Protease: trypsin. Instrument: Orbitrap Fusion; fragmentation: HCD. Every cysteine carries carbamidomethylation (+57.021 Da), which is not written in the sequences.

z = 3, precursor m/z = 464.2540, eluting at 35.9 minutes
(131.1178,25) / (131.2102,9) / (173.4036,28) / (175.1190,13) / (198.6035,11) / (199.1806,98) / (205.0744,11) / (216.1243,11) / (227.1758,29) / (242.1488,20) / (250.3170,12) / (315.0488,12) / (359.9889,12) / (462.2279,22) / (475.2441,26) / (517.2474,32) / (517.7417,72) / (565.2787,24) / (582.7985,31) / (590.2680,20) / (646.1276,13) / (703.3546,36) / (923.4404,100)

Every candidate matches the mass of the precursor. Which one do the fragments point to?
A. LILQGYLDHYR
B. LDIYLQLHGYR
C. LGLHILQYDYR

Candidate A. b and y ions with a match: 8 for A, 1 for B and 1 for C.

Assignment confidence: confident, 99%
Marked peaks: 175.1190 y1; 199.1806 a2; 227.1758 b2; 242.1488 int LQ; 462.2279 y7++; 475.2441 y3; 517.2474 y8-H2O++; 517.7417 y8-NH3++; 582.7985 y9++; 590.2680 y4; 703.3546 y5; 923.4404 y7